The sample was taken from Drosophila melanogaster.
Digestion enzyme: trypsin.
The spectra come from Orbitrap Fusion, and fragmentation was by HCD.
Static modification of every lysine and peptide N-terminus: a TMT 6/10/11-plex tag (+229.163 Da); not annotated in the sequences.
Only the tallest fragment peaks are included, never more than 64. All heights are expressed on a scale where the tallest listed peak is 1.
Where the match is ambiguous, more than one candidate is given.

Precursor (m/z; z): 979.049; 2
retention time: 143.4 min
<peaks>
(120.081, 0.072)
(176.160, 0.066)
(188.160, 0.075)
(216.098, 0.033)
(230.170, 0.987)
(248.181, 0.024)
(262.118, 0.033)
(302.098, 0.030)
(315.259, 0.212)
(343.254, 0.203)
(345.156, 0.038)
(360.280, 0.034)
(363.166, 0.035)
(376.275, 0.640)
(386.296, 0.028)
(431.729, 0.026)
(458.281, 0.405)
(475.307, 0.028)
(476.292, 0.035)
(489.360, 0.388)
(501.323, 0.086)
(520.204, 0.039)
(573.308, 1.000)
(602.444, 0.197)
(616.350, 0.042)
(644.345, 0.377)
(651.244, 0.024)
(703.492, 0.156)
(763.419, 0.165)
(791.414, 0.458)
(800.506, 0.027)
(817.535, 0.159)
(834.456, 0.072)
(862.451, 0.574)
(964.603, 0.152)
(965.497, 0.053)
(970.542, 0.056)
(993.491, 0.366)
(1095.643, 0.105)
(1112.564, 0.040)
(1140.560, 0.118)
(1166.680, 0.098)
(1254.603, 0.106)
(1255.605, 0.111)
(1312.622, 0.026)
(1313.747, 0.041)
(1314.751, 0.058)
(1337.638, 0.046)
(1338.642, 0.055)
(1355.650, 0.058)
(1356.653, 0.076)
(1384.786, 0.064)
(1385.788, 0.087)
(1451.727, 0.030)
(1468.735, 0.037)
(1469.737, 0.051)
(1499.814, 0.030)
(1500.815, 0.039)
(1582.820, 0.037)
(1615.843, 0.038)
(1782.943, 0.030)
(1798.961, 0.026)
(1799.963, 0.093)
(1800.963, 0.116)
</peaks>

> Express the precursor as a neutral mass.
The neutral mass is 1956.083 Da, from (m/z − 1.00728) × 2.

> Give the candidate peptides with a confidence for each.
IDDAFAMFNTLLK - confident

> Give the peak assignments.
120.081 = immonium F, 216.098 = internal NT, 230.170 = intact tag, 262.118 = internal FN, 302.098 = internal DDA, 315.259 = a1, 343.254 = b1, 345.156 = internal FNT-H2O, 363.166 = internal FNT, 376.275 = y1, 458.281 = b2, 489.360 = y2, 573.308 = b3, 602.444 = y3, 616.350 = a4, 644.345 = b4, 703.492 = y4, 763.419 = a5, 791.414 = b5, 800.506 = y5-NH3, 817.535 = y5, 834.456 = a6, 862.451 = b6, 964.603 = y6, 965.497 = a7, 970.542 = p-NH3++, 993.491 = b7, 1095.643 = y7, 1112.564 = a8, 1140.560 = b8, 1166.680 = y8, 1254.603 = b9, 1255.605 = b9 isotope, 1313.747 = y9, 1314.751 = y9 isotope, 1337.638 = b10-H2O, 1338.642 = b10-H2O isotope, 1355.650 = b10, 1356.653 = b10 isotope, 1384.786 = y10, 1385.788 = y10 isotope, 1468.735 = b11, 1469.737 = b11 isotope, 1499.814 = y11, 1500.815 = y11 isotope

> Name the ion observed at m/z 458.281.
Peak m/z 458.281 -> b2: the first 2 residues (ID), charge 1+.

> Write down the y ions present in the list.
y1, y2, y3, y4, y5, y6, y7, y8, y9, y10 and y11.